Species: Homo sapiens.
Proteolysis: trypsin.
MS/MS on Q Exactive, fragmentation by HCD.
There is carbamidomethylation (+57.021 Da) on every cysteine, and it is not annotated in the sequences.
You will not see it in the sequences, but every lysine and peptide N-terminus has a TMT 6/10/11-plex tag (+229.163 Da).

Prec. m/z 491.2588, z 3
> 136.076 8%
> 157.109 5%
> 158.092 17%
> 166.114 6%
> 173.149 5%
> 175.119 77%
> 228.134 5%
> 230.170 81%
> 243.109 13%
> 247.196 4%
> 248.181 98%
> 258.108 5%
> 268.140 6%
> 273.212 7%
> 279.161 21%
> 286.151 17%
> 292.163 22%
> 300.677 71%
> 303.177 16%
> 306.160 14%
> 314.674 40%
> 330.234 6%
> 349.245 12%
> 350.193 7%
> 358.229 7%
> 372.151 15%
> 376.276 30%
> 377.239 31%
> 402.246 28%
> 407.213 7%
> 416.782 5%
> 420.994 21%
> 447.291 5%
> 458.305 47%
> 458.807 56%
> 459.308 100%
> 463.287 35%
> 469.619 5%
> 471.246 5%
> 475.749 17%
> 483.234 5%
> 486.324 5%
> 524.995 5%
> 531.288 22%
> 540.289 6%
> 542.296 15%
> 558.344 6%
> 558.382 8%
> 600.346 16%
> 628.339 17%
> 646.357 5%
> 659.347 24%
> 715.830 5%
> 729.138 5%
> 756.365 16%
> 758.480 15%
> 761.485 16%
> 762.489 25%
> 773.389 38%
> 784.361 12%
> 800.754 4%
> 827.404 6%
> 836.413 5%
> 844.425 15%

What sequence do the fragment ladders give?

A neutral mass of 1470.755 Da follows from the precursor at m/z 491.2588 with charge 3+.

y series, read from the C-terminus, starting from water plus a proton (19.018):
y1 175.119: +156.101 = R
y2 303.177: +128.058 = Q
y3 402.246: +99.069 = V
y4 531.288: +129.042 = E
y5 659.347: +128.059 = Q
y6 773.389: +114.042 = N
y7 844.425: +71.036 = A
Subtracting the last y ion from MH+: 627.34 = a gap, left open

b series, reading in from the N-terminus, initial value a proton (1.007):
b1 377.239: +376.232 = F with the terminal +229.16
b3 628.339: +251.100 = possibly H + N

These steps get as far as F[gap 251.100]ANQEVQR, leaving the gaps open.

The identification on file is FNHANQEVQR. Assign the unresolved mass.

NH accounts for the 251.100 gap (calc. 251.102).
Total: 1470.753 Da calculated, 1470.755 Da from the precursor.

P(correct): 0.99
Matched peaks:
y1-H2O+: 157.109
y1-NH3+: 158.092
y1+: 175.119
cleaved tag: 230.170
y2-NH3+: 286.151
y2+: 303.177
b3-NH3++: 306.160
b3++: 314.674
a1+: 349.245
b4++: 350.193
int NQE: 372.151
b1+: 377.239
y3+: 402.246
b5++: 407.213
a2+: 463.287
b6++: 471.246
y4+: 531.288
a3+: 600.346
b3+: 628.339
y5+: 659.347
y6-NH3+: 756.365
y6+: 773.389
y7-NH3+: 827.404
y7+: 844.425